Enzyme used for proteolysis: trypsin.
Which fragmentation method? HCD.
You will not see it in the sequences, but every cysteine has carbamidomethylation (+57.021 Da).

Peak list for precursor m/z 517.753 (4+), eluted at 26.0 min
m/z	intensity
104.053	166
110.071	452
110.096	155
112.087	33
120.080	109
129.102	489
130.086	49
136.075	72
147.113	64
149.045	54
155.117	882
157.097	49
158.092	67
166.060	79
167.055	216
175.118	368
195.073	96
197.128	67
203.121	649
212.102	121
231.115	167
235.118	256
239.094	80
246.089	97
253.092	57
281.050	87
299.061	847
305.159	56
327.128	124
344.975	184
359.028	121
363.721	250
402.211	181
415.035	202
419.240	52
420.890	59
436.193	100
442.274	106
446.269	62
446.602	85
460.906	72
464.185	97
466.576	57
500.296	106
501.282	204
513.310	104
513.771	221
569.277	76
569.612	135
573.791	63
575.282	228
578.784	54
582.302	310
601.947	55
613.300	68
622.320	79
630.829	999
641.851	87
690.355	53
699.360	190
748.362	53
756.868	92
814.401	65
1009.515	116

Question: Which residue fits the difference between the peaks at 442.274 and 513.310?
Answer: Taking the difference yields 71.036, in agreement with alanine (A), residue mass 71.037.

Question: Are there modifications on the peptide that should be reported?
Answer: Modifications to report: none.

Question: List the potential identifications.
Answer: VMNPNDHPHGGGEGRAPIGR
Confidence: almost certain

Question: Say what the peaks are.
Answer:
104.05: imm(M)
110.07: imm(H)
112.09: imm(R-NH3)
158.09: y1-NH3
175.12: y1
203.12: a2
212.10: int NP
231.12: b2
235.12: int HP
246.09: int MN
253.09: int DH
327.13: int PND
363.72: y7^2+
419.24: y8-H2O^2+
420.89: y13^3+
442.27: y4
464.19: int PNDH
466.58: y14^3+
513.31: y5
513.77: y11^2+
573.79: y12-NH3^2+
575.28: y17^3+
582.30: y12^2+
613.30: y18^3+
622.32: y13-NH3^2+
630.83: y13^2+
690.36: y14-H2O^2+
699.36: y14^2+
748.36: y15-NH3^2+
756.87: y15^2+
1009.52: y11-NH3

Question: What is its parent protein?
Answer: Large ribosomal subunit protein uL2 (rplB, P42919), residues 224 to 243.

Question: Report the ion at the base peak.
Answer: The ion y13^2+ accounts for m/z 630.829: the last 13 residues (PHGGGEGRAPIGR), charge 2+.

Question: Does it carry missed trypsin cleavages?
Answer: 1, located after R15.